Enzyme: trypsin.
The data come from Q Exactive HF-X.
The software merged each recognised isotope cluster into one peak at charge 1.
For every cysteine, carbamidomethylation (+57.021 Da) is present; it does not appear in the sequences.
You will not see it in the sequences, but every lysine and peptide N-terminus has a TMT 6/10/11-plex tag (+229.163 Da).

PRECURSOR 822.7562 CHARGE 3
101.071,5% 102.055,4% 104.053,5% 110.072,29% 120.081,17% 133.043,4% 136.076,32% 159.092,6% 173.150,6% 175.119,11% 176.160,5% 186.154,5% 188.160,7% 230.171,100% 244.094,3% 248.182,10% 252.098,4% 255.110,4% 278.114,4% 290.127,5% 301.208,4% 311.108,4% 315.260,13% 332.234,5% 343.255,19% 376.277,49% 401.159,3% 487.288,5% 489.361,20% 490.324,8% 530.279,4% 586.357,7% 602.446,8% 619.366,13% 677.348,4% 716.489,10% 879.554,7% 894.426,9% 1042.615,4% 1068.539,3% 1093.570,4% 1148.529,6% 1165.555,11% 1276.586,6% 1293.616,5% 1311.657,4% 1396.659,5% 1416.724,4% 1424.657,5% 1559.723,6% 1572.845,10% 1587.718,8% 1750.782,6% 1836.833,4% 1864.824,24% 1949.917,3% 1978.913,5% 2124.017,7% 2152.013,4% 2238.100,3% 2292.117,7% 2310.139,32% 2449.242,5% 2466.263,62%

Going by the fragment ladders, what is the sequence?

The precursor at m/z 822.7562, charge 3+, has a neutral mass of 2465.247 Da.

The y ions, taken from the C-terminus, build up from water plus a proton (19.018):
y1 376.277: +357.259 = K(+229.16)
y2 489.361: +113.084 = L/I
y3 602.446: +113.085 = L/I
y4 716.489: +114.043 = N
y5 879.554: +163.065 = Y
y6 1042.615: +163.061 = Y
y? 1572.845: +530.230 = unidentified residues
y? 2124.017: +551.172 = unidentified residues
Whole peptide (MH+) minus the last y ion: 342.24 = L/I with the terminal +229.16

From a start of one proton (1.007), the b ions read from the N-terminal end:
b1 343.255: +342.248 = L/I with the terminal +229.16
b2 490.324: +147.069 = F
b3 619.366: +129.042 = E
b5 894.426: +275.060 = tentatively C(+57.02) + D, order unknown
b7 1165.555: +271.129 = tentatively D + R, order unknown
b8 1293.616: +128.061 = Q
b9 1424.657: +131.041 = M
b10 1587.718: +163.061 = Y
b11 1750.782: +163.064 = Y
b12 1864.824: +114.042 = N
From the final b ion to the full peptide (MH+, water subtracted): 583.42 = unidentified residues

Sequence with mass gaps: LFE[gap 275.060][gap 271.129]QMYYNLLK. Read L as L or I.

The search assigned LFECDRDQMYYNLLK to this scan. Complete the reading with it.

C[Carbamidomethyl]D accounts for the 275.060 gap (calc. 275.058).
RD accounts for the 271.129 gap (calc. 271.128).
Calculated mass 2465.249 Da; observed 2465.247 Da.

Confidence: firm
Marked peaks: 376.277 y1, 489.361 y2, 602.446 y3, 716.489 y4, 879.554 y5, 1042.615 y6, 1572.845 y10, 2124.017 y14, 343.255 b1, 490.324 b2, 619.366 b3, 894.426 b5, 1165.555 b7, 1293.616 b8, 1424.657 b9, 1587.718 b10, 1750.782 b11, 1864.824 b12, 1148.529 b7-NH3, 1276.586 b8-NH3, 315.260 a1, 1396.659 a9, 1559.723 a10, 1836.833 a12, 2466.263 precursor, 244.094 internal-DQ, 278.114 internal-YN, 101.071 imm. Q, 102.055 imm. E, 104.053 imm. M, 120.081 imm. F, 133.043 imm. C(cam), 136.076 imm. Y, 230.171 whole tag